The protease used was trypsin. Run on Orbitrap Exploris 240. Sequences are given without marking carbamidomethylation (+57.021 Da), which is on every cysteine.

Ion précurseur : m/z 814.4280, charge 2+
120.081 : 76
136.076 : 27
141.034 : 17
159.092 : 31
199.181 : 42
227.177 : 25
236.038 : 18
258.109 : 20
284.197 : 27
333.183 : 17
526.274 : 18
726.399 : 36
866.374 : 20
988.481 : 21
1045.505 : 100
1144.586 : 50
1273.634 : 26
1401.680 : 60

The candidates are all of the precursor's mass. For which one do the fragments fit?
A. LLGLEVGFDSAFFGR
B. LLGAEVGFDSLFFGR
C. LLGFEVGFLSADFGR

B
Matches (b and y ions) = 4 for A, 9 for B and 3 for C.

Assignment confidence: very high
Explained peaks: 526.27: y4; 726.40: y6; 988.48: y8; 1045.51: y9; 1144.59: y10; 1273.63: y11; 1401.68: y13; 227.18: b2; 284.20: b3; 199.18: a2; 258.11: internal GAE; 120.08: immonium F